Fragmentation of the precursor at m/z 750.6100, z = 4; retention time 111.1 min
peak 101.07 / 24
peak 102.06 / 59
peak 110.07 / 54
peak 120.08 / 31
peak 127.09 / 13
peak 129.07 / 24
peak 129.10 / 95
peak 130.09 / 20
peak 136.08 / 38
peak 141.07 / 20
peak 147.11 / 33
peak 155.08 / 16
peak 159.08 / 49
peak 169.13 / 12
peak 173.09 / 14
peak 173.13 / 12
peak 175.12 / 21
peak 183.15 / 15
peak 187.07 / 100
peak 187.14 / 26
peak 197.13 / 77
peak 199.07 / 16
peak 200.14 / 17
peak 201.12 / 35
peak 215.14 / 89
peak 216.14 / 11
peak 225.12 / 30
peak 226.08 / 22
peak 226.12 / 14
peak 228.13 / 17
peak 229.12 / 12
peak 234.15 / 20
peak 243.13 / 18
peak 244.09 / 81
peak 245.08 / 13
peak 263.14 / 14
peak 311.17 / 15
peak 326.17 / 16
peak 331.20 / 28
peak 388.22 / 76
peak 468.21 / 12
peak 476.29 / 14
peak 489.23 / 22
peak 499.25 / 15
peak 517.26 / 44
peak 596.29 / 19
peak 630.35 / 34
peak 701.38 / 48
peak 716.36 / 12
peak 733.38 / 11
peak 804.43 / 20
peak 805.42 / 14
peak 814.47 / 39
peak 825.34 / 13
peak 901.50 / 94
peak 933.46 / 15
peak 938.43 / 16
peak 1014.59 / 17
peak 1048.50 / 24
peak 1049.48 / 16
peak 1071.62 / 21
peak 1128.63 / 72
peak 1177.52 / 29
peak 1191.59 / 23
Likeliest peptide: ELENIEEHQSVDIATLEDEAQENKSK picked at isotope +1 - 90%
Mods: none
Calculated monoisotopic mass: 2997.4051 Da
Matched intensity: 30%
Ions assigned:
101.07  imm(Q)
102.06  a1
110.07  imm(H)
129.10  y1-H2O
130.09  y1-NH3
147.11  y1
215.14  a2
225.12  b2-H2O
234.15  y2
243.13  b2
468.21  b4-H2O
476.29  y4
716.36  y6-NH3
733.38  y6
804.43  y7
933.46  y8
1048.50  y9
1177.52  y10

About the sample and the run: Material from Homo sapiens was analysed. Sample details: material: peripheral blood mononuclear cells; treatment: untreated control; extract: nuclear proteins; method: Q Exactive LC-MS/MS. Protein digestion was performed with trypsin. Fragmented by HCD.